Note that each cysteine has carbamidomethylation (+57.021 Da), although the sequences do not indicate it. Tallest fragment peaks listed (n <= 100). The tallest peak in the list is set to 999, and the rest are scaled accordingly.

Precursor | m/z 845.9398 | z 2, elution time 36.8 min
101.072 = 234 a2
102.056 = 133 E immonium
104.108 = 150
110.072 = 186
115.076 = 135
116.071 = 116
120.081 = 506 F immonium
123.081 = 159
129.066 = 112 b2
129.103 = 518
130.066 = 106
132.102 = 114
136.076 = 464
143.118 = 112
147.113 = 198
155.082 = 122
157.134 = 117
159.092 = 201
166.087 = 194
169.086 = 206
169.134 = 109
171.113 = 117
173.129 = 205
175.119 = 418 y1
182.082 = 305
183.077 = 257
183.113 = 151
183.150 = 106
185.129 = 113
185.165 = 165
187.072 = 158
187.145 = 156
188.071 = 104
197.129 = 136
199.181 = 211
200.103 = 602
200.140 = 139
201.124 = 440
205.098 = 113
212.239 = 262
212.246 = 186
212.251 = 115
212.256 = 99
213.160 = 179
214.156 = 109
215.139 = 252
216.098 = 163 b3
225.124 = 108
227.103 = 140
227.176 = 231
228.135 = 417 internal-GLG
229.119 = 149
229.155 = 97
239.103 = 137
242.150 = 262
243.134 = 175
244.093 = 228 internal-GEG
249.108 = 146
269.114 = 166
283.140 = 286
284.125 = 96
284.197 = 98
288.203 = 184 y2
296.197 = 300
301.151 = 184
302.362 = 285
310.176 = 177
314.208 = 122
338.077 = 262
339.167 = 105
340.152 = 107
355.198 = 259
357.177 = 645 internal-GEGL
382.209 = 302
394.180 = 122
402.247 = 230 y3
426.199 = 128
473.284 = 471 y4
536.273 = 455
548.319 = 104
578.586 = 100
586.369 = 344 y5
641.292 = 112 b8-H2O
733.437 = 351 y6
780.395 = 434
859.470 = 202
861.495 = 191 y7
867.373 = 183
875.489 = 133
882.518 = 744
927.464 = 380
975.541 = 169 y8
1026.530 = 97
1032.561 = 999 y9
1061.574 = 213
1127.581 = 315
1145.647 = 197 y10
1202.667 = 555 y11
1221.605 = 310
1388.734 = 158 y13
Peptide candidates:
1) GASSGEGLGNQFLANIR (confidence 90%)
Modified residues: none | Calculated mass: 1689.8434 Da | Precursor error: +12.8 ppm | Explained intensity: 30% | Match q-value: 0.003 | Precursor neutral mass: 1689.865 Da | Order taken from the database: G1-A2, G5-E6

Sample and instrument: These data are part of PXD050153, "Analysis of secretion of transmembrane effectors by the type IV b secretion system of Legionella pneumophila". Species: Legionella pneumophila. Digestion: trypsin. Fragment spectra were generated by HCD and measured on Q Exactive.